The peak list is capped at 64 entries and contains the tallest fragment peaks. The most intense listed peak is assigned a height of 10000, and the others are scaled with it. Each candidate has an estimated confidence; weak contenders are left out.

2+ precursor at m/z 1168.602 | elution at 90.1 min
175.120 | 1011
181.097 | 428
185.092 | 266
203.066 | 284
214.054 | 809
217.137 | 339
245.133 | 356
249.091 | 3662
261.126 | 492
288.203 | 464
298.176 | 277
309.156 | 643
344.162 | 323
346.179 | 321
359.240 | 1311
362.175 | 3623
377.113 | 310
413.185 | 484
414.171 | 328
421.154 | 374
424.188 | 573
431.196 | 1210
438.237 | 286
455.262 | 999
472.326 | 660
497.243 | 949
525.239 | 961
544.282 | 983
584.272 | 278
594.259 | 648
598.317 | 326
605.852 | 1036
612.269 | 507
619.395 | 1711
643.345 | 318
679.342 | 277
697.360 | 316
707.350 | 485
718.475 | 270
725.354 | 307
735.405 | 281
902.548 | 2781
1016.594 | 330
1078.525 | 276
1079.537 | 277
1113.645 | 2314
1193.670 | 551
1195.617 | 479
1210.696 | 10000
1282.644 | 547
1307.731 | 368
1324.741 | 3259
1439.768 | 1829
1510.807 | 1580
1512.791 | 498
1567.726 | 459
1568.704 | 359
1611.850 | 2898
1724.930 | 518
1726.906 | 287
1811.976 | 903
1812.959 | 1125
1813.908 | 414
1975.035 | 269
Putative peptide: TM[+15.9949]LYSITADNPPNPSVFIALR
Confidence: secure, 99%
Alternatives: none
Modified residues: oxidation on M2
Calculated monoisotopic mass: 2335.1882 Da
Intensity explained: 77%
Backbone bonds with an ion: 17 of 20
Protein match: Transcobalamin 1 (TCN1, A0A0B4UD87)
Neutral mass: 2335.189 Da
Assigned peaks: 175.120 is y1, 185.092 is b2-CH4SO, 249.091 is b2, 261.126 is int M[+15.9949]L, 288.203 is y2, 298.176 is b3-CH4SO, 309.156 is int NPP, 344.162 is b3-H2O, 359.240 is y3, 362.175 is b3, 424.188 is int M[+15.9949]LY, 472.326 is y4, 497.243 is a4, 525.239 is b4, 594.259 is b5-H2O, 605.852 is y11²⁺, 612.269 is b5, 619.395 is y5, 697.360 is a6, 707.350 is b6-H2O, 725.354 is b6, 902.548 is y8, 1016.594 is y9, 1113.645 is y10, 1193.670 is y11-NH3, 1210.696 is y11, 1324.741 is y12, 1439.768 is y13, 1510.807 is y14, 1611.850 is y15, 1724.930 is y16, 1811.976 is y17, 1975.035 is y18

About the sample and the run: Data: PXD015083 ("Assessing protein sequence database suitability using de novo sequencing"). Experimental condition: organism: Leucoraja erinacea (little skate); material: ampullae of Lorenzini hydrogel; extract: tryptic digest, MCX solid phase extraction. Proteins were cut into peptides with trypsin. MS2 fragmentation method: HCD.